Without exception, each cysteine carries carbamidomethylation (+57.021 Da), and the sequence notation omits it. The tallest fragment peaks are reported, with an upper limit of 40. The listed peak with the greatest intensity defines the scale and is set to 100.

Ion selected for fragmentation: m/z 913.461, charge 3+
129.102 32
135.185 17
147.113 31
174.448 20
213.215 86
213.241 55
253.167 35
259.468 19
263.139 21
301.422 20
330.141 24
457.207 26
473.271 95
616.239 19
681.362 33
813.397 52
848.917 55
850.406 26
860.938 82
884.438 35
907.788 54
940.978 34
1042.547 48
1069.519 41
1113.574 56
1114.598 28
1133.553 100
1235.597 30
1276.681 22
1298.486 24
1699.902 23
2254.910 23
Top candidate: IRPAAGDIYGCTVNHAALQEQPQTK, probability 90%
Calculated mass: 2737.3606 Da
Bonds covered: 8 of 24
Protein: Uncharacterized protein isoform X1 (hla-dpa1, A0AB32TP70)
Position in protein: 171-195
Order not fixed by the main ion series: I1-D7, I8-H15, Q19-E20, P22-T24
Fragment ions:
y_1: 147.113
y_4: 473.271
y_9: 1042.547
y_10: 1113.574
b_7: 681.362
b_15 2+: 813.397
b_16 2+: 848.917
b_17 2+: 884.438
b_18 2+: 940.978
b_20 2+: 1069.519
b_21 2+: 1133.553
y_1-H2O: 129.102
b_2-NH3: 253.167
precursor-NH3 3+: 907.788

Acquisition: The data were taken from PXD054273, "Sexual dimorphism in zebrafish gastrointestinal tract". The biological material was derived from Danio rerio. Sample details: material: gastrointestinal tract. For digestion, trypsin was used. Acquisition: HCD on Q Exactive HF.